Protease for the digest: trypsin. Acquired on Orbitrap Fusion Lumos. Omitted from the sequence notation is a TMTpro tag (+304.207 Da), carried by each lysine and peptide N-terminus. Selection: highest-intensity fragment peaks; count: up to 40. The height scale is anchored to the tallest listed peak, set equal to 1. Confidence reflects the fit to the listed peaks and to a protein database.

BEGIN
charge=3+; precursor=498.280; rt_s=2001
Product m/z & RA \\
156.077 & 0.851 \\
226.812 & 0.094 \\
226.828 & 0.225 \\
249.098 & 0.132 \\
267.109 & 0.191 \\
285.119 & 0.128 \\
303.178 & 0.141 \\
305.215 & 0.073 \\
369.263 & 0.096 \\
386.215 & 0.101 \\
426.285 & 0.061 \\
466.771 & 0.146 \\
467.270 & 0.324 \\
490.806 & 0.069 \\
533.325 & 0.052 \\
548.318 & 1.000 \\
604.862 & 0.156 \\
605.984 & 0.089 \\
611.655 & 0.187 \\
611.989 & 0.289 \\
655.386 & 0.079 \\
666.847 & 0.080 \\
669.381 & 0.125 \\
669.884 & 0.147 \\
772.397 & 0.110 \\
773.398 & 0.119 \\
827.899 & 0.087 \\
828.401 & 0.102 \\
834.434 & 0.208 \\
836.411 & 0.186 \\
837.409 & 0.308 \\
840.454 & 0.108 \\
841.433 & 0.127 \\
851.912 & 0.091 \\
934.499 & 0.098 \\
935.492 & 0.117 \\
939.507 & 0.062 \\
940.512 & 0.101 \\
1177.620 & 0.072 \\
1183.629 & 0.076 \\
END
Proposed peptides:
  KNEDIEH (near certain)
Modifications: only the fixed ones; Intensity explained: 43%; Cleavages seen: 6 of 6; Observed mass: 1491.818 Da; Termini: one end was not made by the enzyme; Residues whose order the peaks leave open: none
Ions assigned: 156.077 [y1+]; 267.109 [y2-H2O+]; 285.119 [y2+]; 305.215 [intact tag]; 369.263 [b1++]; 426.285 [b2++]; 490.806 [b3++]; 548.318 [b4++]; 604.862 [b5++]; 669.381 [b6++]; 669.884 [b6++ 13C]